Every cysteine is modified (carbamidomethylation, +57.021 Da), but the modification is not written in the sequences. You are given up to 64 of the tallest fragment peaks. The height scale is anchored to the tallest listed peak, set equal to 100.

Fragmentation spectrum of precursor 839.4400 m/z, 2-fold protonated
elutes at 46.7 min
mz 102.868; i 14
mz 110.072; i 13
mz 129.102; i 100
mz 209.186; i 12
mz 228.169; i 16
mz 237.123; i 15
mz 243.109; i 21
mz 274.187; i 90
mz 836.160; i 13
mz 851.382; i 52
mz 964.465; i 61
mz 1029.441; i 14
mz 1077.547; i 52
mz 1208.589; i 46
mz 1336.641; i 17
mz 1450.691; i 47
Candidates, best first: {"VKNQMILFGEEDVR": "90%"}
Modified residues: none
Calculated mass: 1676.8556 Da
Explained intensity: 69%
Bond coverage: 7 of 13
Species: Homo sapiens
Observed mass: 1676.865 Da
Ion assignments: 274.187 [y(2)], 964.465 [y(8)], 1077.547 [y(9)], 851.382 [y(7)], 1450.691 [y(12)], 1208.589 [y(10)], 243.109 [internal NQ], 1336.641 [y(11)], 228.169 [b(2)]

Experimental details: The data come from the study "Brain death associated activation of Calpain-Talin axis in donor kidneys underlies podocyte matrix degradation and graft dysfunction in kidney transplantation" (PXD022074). Species sampled: Homo sapiens. Experimental condition: run type: fraction series; material: kidney cortex biopsy, pooled; fraction: gel slice 07. The proteins underwent trypsin digestion. Tandem mass spectra were obtained on Q Exactive HF.